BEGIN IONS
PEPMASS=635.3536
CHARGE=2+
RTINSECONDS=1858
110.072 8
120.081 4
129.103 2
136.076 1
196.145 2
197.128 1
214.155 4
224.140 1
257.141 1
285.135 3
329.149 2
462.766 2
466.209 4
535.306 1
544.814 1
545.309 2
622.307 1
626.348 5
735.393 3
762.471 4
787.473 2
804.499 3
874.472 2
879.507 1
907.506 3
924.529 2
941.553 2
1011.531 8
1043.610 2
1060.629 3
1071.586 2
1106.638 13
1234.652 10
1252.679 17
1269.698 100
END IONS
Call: QIHRIRHFY
Reliability: 99%
Next best: none
Cleavages seen: 5 of 8 | Taxon: Homo sapiens | Precursor neutral mass: 1268.693 Da | Order taken from the database: Q1-R4
Matched peaks: 110.072 H immonium, 120.081 F immonium, 136.076 Y immonium, 214.155 a2, 224.140 b2-18, 329.149 y2, 462.766 b7-17^2+, 466.209 y3, 535.306 b4, 544.814 b8^2+, 622.307 y4, 626.348 prec-18^2+, 735.393 y5, 787.473 b6-17, 804.499 b6, 874.472 y6-17, 924.529 b7-17, 941.553 b7, 1011.531 y7-17, 1071.586 b8-17, 1269.698 prec

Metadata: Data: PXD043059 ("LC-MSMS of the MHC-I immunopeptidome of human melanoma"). In terms of species, the sample is from Homo sapiens. The sample: extract: MHC class I immunoprecipitated peptides. Was there a digestion step? No, the peptides were measured without protease treatment. Recorded on orbitrap.